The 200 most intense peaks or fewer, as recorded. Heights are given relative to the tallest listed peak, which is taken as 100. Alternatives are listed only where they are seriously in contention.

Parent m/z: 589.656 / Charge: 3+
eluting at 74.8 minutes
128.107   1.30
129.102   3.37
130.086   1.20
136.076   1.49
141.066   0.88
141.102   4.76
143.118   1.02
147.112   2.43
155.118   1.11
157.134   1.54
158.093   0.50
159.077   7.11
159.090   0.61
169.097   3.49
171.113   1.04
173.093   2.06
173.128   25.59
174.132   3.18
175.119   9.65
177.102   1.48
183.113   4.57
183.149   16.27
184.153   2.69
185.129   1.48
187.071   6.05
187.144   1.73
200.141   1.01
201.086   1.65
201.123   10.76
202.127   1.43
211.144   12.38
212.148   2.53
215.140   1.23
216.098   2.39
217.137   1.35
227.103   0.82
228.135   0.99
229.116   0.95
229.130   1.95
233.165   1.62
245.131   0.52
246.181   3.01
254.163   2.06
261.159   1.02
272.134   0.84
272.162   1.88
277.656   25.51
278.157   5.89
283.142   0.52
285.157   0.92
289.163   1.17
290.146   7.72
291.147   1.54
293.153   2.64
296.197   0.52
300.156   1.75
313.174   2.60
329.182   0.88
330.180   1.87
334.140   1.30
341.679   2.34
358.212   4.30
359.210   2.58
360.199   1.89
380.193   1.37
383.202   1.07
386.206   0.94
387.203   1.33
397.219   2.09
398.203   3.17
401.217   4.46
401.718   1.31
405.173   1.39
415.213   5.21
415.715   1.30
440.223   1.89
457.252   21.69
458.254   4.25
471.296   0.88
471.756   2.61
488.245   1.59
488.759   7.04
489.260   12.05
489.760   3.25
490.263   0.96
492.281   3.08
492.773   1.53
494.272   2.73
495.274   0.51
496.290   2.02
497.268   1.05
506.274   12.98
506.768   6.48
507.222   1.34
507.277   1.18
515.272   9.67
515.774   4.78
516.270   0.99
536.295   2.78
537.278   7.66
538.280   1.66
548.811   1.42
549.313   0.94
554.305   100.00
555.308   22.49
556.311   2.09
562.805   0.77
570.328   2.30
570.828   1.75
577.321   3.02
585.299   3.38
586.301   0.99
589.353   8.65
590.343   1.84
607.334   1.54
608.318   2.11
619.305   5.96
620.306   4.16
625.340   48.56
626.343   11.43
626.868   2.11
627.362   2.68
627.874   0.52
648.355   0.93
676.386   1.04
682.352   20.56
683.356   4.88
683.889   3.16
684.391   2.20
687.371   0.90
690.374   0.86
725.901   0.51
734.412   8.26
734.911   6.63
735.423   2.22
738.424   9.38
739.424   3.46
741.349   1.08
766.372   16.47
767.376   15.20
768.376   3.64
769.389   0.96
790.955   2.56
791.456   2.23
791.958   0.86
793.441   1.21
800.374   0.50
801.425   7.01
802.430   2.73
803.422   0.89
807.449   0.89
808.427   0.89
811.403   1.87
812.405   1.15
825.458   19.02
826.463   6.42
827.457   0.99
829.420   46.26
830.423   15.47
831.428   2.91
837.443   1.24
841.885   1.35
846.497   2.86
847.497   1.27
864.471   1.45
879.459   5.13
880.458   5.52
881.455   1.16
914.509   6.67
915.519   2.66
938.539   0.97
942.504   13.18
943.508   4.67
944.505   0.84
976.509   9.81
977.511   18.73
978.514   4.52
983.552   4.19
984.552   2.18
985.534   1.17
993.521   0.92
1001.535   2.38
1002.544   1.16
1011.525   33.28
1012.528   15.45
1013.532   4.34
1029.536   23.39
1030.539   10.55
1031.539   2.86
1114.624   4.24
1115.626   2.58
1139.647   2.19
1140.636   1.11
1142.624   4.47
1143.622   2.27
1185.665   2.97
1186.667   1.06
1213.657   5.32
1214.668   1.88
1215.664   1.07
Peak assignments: 175.119 y1+, 289.163 y2+, 360.199 y3+, 457.252 y4+, 229.130 y4++, 554.305 y5+, 277.656 y5++, 738.424 y7+, 825.458 y8+, 938.539 y9+, 254.163 b2+, 383.202 b3+, 496.290 b4+, 682.352 b6+, 341.679 b6++, 829.420 b7+, 415.213 b7++, 942.504 b8+, 471.756 b8++, 1029.536 b9+, 515.272 b9++, 1142.624 b10+, 1213.657 b11+, 607.334 b11++, 158.093 y1-NH3+, 272.134 y2-NH3+, 440.223 y4-NH3+, 537.278 y5-NH3+, 608.318 y6-NH3+, 807.449 y8-H2O+, 808.427 y8-NH3+, 811.403 b7-H2O+, 1011.525 b9-H2O+, 562.805 b10-H2O++, 801.425 a7+, 914.509 a8+, 1114.624 a10+, 1185.665 a11+, 141.102 int(AP-CO), 157.134 int(IA-CO), 169.097 int(AP), 173.128 int(IS-CO), 183.113 int(IS-H2O), 185.129 int(IA), 201.123 int(IS), 227.103 int(PE), 233.165 int(FI-CO), 261.159 int(FI), 272.162 int(SIA), 283.142 int(PAN), 334.140 int(EGF), 380.193 int(PPAN), 174.132 int(IS-CO) 13C, 202.127 int(IS) 13C, 278.157 y5++ 13C, 415.715 b7++ 13C, 458.254 y4+ 13C, 515.774 b9++ 13C, 538.280 y5-NH3+ 13C, 555.308 y5+ 13C, 556.311 y5+ 13C2, 683.356 b6+ 13C, 739.424 y7+ 13C, 802.430 a7+ 13C, 812.405 b7-H2O+ 13C, 826.463 y8+ 13C, 830.423 b7+ 13C, 831.428 b7+ 13C2, 915.519 a8+ 13C, 943.508 b8+ 13C, 944.505 b8+ 13C2, 1012.528 b9-H2O+ 13C, 1013.532 b9-H2O+ 13C2, 1030.539 b9+ 13C, 1031.539 b9+ 13C2, 1115.626 a10+ 13C, 1143.622 b10+ 13C, 1186.667 a11+ 13C, 1214.668 b11+ 13C, 1215.664 b11+ 13C2
What it could be:
#1 RPEIEGFISIAPPANR (confident)
Modifications: none
Calculated monoisotopic mass: 1765.9475 Da
Bonds covered: 13 of 15
Measured neutral mass: 1765.946 Da
Probably co-isolated: DALTNIGVHGLTVTEVK (3+), giving 147.112 y1+, 187.071 b2+, 246.181 y2+, 300.156 b3+, 676.386 y6+, 846.497 y8+, 983.552 y9+, 1139.647 y11+

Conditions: Origin (species): Methylocystis hydrogenophila. The sample: strain: SC2; material: cells. enzyme=trypsin. Run on Q Exactive.